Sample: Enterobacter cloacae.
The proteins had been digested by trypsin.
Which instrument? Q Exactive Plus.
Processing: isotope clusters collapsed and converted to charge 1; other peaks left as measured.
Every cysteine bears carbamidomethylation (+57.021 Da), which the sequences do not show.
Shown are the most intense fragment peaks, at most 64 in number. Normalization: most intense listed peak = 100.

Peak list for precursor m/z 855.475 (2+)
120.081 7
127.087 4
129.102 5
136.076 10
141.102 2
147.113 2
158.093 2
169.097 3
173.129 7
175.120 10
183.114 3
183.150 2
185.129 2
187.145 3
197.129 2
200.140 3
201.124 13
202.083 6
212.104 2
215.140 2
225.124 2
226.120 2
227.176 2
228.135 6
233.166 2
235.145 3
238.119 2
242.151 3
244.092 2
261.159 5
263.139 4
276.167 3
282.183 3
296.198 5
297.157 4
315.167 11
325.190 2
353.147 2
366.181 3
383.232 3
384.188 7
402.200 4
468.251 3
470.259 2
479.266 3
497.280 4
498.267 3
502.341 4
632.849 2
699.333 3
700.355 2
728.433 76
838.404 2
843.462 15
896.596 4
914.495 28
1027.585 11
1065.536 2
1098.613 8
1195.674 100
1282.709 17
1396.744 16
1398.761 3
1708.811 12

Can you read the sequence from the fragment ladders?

With m/z 855.475 and charge 2+, the precursor has a neutral mass of 1708.935 Da.

y-ion series, C-terminus onward, starting at 19.018 (water plus a proton):
y1 175.120: +156.102 = R
y2 276.167: +101.047 = T
y4 502.341: +226.174 = possibly L/I + L/I
y6 728.433: +226.092 = a gap, perhaps E + P
y7 843.462: +115.029 = D
y8 914.495: +71.033 = A
y9 1027.585: +113.090 = L/I
y10 1098.613: +71.028 = A
y11 1195.674: +97.061 = P
y12 1282.709: +87.035 = S
y13 1396.744: +114.035 = N
How far from the last y ion to MH+? 313.20 = an unread stretch

These singly charged ions give only part of the sequence: <313.20>NSPALAD<226.092><226.174>TR. L stands for leucine or isoleucine, which have the same mass.

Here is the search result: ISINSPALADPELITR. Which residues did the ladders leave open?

313.20 Da is ISI, whose residues add up to 313.200.
226.092 Da is PE, whose residues add up to 226.095.
226.174 Da is LI, whose residues add up to 226.168.
Calculated mass 1708.936 Da; observed 1708.935 Da.

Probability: 99%
Peak assignments: 141.10 -> internal PA-CO | 158.09 -> y1-NH3 | 169.10 -> internal PA | 173.13 -> a2 | 175.12 -> y1 | 183.11 -> b2-H2O | 185.13 -> internal AL | 187.15 -> internal IT-CO | 197.13 -> internal IT-H2O | 200.14 -> internal IN-CO | 201.12 -> b2 | 202.08 -> internal NS | 215.14 -> internal IT | 227.18 -> internal LI | 228.14 -> internal IN | 276.17 -> y2 | 282.18 -> internal PAL | 296.20 -> b3-H2O | 297.16 -> internal SIN-H2O | 315.17 -> internal SIN | 402.20 -> internal SINS | 468.25 -> internal PALAD | 497.28 -> b5-H2O | 502.34 -> y4 | 632.85 -> y12-H2O(2+) | 728.43 -> y6 | 843.46 -> y7 | 914.50 -> y8 | 1027.59 -> y9 | 1098.61 -> y10 | 1195.67 -> y11 | 1282.71 -> y12 | 1396.74 -> y13